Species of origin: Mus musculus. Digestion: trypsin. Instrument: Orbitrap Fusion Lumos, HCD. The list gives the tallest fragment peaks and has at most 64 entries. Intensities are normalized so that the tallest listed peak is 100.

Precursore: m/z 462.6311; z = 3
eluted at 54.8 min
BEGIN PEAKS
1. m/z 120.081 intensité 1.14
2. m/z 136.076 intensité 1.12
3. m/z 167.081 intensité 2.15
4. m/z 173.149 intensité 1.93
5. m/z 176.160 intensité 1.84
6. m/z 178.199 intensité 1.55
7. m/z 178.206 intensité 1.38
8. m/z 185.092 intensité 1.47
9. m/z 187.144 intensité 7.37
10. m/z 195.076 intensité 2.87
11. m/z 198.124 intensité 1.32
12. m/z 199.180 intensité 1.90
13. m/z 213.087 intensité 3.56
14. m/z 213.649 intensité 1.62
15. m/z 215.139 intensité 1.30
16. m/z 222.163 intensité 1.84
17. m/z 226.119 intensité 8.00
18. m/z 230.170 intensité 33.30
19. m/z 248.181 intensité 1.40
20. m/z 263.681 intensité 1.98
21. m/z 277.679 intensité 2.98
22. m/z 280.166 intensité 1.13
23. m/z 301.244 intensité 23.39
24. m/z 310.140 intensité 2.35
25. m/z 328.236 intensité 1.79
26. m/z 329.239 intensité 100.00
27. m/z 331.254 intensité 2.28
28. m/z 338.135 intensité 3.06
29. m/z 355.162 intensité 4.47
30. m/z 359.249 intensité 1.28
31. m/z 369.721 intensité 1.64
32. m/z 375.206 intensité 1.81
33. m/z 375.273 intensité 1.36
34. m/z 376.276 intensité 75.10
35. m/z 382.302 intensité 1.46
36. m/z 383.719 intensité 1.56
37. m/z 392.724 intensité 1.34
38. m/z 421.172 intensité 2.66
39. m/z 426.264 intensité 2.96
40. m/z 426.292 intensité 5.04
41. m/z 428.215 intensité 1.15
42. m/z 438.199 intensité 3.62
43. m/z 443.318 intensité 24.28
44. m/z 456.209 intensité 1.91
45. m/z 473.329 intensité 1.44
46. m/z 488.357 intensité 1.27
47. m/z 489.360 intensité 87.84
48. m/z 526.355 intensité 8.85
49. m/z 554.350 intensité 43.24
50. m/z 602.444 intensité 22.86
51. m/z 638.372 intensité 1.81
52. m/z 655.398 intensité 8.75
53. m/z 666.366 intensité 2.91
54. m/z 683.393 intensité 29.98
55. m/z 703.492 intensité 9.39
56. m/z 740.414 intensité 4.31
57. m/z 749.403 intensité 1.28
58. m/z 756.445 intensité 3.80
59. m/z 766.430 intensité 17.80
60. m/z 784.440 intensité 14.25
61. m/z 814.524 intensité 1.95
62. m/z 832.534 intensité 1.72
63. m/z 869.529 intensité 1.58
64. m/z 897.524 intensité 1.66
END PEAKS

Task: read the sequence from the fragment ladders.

Precursor (3+) at m/z 462.6311: neutral mass 1384.871 Da.

y series, C-terminal end first, starting from the mass of water plus a proton (19.018):
y1 376.276: +357.258 = K(+229.16)
y2 489.360: +113.084 = L/I
y3 602.444: +113.084 = L/I
y4 703.492: +101.048 = T
y5 832.534: +129.042 = E
Difference between MH+ and the last y ion: 553.34 = residues left unassigned

b ions in order from the N-terminus, measured from a proton (1.007):
b1 329.239: +328.232 = V with the terminal +229.16
b2 426.292: +97.053 = P
b3 554.350: +128.058 = Q
b4 683.393: +129.043 = E
b5 784.440: +101.047 = T
b6 897.524: +113.084 = L/I
Interval from the last b ion to the full peptide (MH+ less H2O): 470.34 = a gap that may be K(+229.16) + L/I (this step gives no order)

The peptide that matches is [+229.1629]-VPQETLLK[+229.1629], with a calculated mass of 1384.870 Da. The masses do not tell L from I, so that choice is not read from the ladders.

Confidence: 99%
Peak labels: int(TL-CO) 187.144; int(PQ-CO) 198.124; int(TL) 215.139; int(PQ) 226.119; cleaved tag 230.170; a1 301.244; b1 329.239; int(PQE) 355.162; y1-NH3 359.249; y1 376.276; b2 426.292; int(PQET) 456.209; y2 489.360; a3 526.355; b3 554.350; y3 602.444; a4 655.398; b4-NH3 666.366; b4 683.393; y4 703.492; a5 756.445; b5-H2O 766.430; b5 784.440; y5-H2O 814.524; y5 832.534; a6 869.529; b6 897.524